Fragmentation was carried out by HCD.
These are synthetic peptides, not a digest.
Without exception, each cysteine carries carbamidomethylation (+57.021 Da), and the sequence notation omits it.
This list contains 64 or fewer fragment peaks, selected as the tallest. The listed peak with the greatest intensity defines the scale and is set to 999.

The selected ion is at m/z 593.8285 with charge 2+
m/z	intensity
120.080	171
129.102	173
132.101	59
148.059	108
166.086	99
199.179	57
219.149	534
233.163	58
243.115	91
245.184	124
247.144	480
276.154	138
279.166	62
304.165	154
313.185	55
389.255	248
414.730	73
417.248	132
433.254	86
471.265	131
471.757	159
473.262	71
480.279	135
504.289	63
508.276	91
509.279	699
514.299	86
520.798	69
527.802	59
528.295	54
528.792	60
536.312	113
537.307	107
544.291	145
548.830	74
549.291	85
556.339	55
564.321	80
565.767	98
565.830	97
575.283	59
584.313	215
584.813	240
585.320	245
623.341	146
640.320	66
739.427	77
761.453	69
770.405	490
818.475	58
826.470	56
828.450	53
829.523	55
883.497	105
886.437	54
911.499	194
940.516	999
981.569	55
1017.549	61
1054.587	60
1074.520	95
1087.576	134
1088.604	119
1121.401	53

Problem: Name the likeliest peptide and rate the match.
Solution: {"VFGIFSFLKE": 0.99}

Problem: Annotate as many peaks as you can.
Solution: 120.080 Imm-F; 148.059 y1; 219.149 a2; 247.144 b2; 276.154 y2; 304.165 b3; 389.255 a4; 417.248 b4; 536.312 y4; 544.291 y9^2; 564.321 b5; 584.813 precursor-H2O^2; 585.320 precursor-NH3^2; 623.341 y5; 770.405 y6; 883.497 y7; 911.499 b8; 940.516 y8; 1087.576 y9

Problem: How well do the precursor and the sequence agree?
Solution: The deviation from the calculated m/z of 593.8290 is -0.8 ppm.

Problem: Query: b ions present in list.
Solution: b2, b3, b4, b5 and b8.